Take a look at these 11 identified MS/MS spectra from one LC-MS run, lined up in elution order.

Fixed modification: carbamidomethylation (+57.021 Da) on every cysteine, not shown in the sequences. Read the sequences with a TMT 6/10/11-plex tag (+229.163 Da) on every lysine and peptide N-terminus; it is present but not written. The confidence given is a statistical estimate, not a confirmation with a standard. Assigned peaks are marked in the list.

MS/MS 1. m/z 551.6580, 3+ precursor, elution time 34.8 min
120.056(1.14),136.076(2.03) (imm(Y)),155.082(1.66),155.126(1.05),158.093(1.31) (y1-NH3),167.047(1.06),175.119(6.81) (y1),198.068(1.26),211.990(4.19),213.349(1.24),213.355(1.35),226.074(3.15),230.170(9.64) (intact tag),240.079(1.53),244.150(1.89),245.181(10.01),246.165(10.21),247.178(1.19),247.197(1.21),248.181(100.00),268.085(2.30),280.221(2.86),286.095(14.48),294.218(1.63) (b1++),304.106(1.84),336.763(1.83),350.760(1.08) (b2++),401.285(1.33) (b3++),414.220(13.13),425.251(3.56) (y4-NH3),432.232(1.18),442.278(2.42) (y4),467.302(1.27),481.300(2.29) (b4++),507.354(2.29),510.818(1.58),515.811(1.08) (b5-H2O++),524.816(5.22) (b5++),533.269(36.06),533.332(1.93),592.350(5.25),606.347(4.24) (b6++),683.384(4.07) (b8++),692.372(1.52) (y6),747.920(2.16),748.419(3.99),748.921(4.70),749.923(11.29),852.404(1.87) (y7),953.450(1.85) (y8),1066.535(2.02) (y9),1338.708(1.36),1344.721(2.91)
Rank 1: KLTCSYPGIR
Confidence: fairly high, 90%

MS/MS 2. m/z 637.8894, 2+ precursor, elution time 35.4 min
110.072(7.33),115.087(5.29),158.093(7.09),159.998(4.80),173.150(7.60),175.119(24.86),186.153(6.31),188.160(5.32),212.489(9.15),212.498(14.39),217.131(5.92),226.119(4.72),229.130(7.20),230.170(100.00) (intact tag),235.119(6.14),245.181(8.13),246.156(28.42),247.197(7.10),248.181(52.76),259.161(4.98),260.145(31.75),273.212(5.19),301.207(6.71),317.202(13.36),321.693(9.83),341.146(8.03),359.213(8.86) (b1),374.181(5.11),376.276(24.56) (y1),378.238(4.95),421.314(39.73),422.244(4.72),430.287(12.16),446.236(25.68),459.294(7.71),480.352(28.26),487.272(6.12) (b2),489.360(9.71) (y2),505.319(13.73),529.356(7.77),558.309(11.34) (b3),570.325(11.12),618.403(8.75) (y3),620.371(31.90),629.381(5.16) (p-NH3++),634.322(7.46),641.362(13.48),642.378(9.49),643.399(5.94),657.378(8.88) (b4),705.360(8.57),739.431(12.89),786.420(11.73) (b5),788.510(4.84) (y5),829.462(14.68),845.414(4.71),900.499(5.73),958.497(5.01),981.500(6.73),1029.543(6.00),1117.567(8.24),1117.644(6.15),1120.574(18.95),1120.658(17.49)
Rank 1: EQAVEIK
Confidence: fairly high, 90%
Further peaks fit a co-eluting peptide: SIVNADAEAR (2+), giving 175.119 is y1, 246.156 is y2, 430.287 is b2, 446.236 is y4, 529.356 is b3, 643.399 is b4, 829.462 is b6, 845.414 is y8, 900.499 is b7, 958.497 is y9, 1029.543 is b8

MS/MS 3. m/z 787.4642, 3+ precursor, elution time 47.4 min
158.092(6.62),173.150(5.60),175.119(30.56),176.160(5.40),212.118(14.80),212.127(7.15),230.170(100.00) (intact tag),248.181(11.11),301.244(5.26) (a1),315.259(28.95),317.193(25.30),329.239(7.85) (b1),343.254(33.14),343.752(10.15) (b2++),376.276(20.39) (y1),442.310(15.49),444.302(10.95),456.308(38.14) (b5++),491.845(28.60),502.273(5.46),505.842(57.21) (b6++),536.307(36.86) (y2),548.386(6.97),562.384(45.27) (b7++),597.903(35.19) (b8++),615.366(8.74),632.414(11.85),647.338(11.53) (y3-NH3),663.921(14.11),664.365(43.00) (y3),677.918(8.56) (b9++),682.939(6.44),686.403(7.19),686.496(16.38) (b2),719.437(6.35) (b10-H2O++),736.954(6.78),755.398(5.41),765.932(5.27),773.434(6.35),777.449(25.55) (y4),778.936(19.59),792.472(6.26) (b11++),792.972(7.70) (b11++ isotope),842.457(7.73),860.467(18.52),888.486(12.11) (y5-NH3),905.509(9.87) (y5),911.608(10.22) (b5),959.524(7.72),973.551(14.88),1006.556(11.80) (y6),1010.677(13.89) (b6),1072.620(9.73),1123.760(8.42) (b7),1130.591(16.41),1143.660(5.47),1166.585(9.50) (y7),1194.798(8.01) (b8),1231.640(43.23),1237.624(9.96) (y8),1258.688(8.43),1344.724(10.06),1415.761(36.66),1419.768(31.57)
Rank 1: VKPGAVIACTQIQCK
Confidence: high, 99%
Further peaks fit a co-eluting peptide: ITGNASSIVANAAR (2+), giving 175.119 is y1, 317.193 is y3, 444.302 is b2, 502.273 is y5, 615.366 is b4, 686.403 is b5, 773.434 is b6, 860.467 is b7, 959.524 is y10, 973.551 is b8, 1072.620 is b9, 1130.591 is y12, 1143.660 is b10, 1231.640 is y13

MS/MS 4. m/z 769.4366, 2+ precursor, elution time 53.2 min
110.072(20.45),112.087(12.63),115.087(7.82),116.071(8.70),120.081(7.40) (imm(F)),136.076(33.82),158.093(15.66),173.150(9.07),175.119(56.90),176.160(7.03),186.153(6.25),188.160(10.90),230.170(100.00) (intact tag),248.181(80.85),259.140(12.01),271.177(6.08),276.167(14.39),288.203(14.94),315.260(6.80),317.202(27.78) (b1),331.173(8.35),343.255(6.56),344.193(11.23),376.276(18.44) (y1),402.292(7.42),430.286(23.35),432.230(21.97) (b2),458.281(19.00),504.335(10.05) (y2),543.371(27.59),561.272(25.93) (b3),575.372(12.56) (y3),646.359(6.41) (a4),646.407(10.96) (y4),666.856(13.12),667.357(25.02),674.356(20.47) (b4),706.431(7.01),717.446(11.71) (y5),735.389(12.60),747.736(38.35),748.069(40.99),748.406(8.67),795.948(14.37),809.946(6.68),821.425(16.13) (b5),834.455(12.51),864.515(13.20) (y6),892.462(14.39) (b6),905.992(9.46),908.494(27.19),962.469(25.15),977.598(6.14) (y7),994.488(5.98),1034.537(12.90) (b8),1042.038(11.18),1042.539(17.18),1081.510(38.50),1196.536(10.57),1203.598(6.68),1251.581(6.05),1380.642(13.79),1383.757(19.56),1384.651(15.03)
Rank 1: SDEIFAAAQK
Confidence: high, 99%
Further peaks fit a co-eluting peptide: LDGYGVCQELR (2+), giving 175.119 is y1, 288.203 is y2, 458.281 is b2, 735.389 is b5, 834.455 is b6, 994.488 is b7, 1081.510 is y9, 1196.536 is y10, 1251.581 is b9

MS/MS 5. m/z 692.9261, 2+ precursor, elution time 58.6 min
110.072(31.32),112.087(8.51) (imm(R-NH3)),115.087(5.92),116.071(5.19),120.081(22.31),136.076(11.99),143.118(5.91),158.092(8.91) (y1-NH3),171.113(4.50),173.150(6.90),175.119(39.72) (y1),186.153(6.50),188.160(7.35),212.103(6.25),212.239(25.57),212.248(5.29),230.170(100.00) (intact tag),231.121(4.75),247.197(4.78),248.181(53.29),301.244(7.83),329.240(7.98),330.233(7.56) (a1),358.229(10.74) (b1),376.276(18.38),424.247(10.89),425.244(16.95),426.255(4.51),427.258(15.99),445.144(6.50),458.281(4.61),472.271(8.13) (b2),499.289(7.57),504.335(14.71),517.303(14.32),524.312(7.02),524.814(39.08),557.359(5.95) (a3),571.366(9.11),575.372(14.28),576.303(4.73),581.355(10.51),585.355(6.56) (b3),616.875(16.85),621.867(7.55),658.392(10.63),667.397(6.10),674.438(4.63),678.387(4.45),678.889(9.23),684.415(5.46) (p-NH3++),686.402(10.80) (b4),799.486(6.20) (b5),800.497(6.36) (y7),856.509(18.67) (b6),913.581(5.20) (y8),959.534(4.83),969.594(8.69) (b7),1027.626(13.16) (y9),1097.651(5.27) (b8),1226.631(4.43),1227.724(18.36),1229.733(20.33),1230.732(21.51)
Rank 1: QNLTLGLQIR
Confidence: high, 99%
Source protein: ATPase (Synpcc7942_0947, Q31PP2)

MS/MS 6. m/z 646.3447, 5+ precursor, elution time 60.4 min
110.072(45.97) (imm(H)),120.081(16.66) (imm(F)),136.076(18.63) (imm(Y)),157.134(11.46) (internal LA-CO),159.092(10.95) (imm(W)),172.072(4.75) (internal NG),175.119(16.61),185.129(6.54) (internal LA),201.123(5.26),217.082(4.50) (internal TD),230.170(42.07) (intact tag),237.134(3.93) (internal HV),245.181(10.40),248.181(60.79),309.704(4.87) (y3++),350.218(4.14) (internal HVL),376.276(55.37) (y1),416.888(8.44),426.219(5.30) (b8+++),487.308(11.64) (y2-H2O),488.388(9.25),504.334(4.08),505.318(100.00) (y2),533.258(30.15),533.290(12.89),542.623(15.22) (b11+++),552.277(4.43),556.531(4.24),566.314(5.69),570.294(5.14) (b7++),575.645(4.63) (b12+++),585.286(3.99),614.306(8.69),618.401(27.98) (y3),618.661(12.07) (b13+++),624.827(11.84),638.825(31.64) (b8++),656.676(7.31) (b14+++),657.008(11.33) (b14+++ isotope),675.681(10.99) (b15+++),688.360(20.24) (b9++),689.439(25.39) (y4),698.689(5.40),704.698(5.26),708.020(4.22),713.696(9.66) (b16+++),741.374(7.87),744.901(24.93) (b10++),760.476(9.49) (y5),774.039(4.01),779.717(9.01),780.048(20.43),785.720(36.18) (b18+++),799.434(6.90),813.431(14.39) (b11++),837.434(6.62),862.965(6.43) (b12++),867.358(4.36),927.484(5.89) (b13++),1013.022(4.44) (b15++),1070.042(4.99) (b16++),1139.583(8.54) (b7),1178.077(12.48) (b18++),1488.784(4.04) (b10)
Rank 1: RFEAYGWHVLHVENGNTDLAAIEK
Confidence: high, 99%
Source protein: Transketolase (Synpcc7942_0538, Q31QU9)

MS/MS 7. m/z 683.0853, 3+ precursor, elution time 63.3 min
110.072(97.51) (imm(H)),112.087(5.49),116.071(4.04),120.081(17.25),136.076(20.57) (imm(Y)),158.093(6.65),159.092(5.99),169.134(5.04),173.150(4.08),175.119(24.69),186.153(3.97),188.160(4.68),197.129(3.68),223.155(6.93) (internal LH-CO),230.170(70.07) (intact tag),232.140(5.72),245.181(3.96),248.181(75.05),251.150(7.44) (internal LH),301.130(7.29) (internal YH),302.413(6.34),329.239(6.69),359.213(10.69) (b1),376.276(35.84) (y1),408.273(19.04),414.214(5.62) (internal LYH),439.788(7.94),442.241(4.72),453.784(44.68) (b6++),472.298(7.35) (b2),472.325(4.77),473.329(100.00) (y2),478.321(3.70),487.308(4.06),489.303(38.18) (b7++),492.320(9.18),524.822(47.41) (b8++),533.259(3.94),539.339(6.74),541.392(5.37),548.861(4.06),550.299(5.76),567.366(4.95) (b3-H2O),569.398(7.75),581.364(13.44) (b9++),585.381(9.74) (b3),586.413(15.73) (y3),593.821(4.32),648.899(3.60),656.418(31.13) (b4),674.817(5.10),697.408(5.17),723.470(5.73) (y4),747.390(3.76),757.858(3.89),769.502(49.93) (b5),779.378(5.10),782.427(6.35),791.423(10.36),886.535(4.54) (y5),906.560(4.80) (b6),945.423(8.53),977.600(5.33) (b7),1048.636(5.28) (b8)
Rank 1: ELLALHAALYHLPK
Confidence: high, 99%
Source protein: ATPase (Synpcc7942_2148, Q31L91)

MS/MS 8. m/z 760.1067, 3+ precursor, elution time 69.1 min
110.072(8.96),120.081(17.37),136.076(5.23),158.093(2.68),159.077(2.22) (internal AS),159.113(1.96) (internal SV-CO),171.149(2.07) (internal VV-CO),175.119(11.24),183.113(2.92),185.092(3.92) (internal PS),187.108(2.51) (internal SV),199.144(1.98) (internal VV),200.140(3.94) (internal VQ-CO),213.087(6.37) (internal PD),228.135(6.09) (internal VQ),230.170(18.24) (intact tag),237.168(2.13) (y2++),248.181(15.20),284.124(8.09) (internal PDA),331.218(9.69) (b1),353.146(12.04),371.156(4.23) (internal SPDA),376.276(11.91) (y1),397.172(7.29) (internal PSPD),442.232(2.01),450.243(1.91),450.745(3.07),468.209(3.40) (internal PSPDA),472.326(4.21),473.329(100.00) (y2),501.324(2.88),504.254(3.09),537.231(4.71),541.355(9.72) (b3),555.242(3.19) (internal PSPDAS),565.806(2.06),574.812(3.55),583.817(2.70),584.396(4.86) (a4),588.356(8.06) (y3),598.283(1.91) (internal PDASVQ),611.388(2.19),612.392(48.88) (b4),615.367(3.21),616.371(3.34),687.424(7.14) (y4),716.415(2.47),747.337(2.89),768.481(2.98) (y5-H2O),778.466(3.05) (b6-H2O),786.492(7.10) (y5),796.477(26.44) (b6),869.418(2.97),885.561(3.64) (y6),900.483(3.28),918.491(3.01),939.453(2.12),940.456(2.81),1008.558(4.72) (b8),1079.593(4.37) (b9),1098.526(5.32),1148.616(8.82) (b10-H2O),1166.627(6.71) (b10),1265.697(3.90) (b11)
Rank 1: TPLAPSPDASVQVVVDPK
Confidence: high, 99%
Further peaks fit a co-eluting peptide: ASLNTNSFISAASFQETTR (3+), giving 175.119 is y1, 501.324 is b3, 615.367 is b4, 716.415 is b5, 939.453 is y8

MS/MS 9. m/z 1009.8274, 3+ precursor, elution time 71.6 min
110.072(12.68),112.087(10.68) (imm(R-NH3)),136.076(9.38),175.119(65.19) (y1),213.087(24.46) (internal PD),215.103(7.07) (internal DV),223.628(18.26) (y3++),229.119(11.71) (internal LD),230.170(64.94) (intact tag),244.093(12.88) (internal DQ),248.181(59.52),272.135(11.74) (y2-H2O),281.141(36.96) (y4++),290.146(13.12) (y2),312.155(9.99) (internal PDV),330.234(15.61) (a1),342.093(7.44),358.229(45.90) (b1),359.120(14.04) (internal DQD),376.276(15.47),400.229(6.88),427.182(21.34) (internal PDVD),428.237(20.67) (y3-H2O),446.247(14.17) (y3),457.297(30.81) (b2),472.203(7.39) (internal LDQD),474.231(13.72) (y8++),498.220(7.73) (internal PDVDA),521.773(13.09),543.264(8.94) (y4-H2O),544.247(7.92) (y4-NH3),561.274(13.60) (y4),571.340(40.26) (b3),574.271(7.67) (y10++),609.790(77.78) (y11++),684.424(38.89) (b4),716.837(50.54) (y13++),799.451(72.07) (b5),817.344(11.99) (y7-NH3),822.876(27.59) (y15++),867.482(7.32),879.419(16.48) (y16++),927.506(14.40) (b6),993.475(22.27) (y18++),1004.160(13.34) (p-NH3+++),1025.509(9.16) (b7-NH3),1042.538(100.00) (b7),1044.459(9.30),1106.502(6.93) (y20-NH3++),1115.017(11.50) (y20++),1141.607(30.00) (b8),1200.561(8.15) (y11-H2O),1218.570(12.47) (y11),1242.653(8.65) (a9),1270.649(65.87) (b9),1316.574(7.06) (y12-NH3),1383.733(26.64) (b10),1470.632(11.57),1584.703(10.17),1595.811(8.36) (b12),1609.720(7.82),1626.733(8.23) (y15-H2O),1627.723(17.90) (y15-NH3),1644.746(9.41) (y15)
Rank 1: QVNLDQDVELPDVDAAELSADDRDR
Confidence: high, 99%

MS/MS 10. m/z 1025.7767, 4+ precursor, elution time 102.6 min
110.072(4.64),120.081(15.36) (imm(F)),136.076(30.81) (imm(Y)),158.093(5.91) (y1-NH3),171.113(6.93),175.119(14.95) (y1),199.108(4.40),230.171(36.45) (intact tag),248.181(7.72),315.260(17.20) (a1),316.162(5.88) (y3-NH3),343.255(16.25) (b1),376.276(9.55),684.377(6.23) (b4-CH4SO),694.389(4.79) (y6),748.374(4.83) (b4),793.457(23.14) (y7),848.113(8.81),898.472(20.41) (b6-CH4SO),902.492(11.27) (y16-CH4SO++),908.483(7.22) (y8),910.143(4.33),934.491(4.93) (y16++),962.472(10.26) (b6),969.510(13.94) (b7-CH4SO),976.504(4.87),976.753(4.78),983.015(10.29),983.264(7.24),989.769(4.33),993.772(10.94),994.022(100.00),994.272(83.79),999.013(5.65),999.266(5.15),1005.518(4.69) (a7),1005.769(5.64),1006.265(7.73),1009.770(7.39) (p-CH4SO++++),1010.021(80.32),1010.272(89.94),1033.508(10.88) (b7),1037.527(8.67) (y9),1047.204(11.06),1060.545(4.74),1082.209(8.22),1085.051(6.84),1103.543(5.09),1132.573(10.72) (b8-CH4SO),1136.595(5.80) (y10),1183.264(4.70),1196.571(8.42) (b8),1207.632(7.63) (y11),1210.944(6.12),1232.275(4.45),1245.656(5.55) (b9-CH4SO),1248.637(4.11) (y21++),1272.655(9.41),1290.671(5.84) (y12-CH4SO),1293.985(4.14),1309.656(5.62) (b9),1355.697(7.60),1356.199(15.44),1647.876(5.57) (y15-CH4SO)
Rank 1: LM(+15.99)EEVDAYIPTPEREVDRPFLM(+15.99)AVEDVFTITGR
Confidence: fairly high, 90%
Source protein: Elongation factor Tu (tuf, P33171)

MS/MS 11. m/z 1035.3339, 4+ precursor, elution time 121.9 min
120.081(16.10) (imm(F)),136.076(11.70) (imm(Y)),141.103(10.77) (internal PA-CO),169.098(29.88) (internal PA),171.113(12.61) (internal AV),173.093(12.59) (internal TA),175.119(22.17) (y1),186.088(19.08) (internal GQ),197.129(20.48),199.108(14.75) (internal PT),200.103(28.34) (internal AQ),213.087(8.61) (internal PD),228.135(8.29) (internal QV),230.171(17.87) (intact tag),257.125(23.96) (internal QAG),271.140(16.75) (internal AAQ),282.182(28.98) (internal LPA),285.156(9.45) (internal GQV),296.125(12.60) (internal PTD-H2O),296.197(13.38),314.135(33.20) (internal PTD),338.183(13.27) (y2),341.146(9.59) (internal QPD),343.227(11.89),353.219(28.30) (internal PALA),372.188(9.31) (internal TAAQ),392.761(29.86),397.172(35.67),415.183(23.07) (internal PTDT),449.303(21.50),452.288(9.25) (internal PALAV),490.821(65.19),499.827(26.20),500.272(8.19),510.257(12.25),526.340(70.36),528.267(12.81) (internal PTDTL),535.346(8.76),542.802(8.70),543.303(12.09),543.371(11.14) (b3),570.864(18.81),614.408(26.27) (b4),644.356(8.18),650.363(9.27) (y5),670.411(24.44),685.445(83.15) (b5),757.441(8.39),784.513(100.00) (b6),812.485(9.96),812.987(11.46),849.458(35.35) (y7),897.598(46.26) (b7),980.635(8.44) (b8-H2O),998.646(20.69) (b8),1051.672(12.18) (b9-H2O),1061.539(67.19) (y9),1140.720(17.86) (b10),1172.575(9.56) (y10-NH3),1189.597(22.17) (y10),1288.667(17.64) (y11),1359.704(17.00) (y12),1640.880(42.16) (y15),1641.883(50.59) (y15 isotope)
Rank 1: LSLAAVITAAQAGQVISFPTDTLPALAVQPDQAAQIYR
Confidence: fairly high, 90%

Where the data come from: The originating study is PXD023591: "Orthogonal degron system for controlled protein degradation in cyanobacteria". Species of origin: Synechococcus elongatus PCC 7942 = FACHB-805. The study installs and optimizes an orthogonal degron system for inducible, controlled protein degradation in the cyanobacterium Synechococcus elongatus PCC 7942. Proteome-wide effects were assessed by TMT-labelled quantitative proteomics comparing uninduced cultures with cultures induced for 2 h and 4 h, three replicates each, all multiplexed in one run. Experimental condition: strain: PCC 7942; method: TMT labelling, nanoLC-MS/MS Q Exactive HF-X, HCD DDA; mixed conditions: uninduced, 2 h induced, 4 h induced degron system (3 replicates each). Enzyme used for proteolysis: trypsin.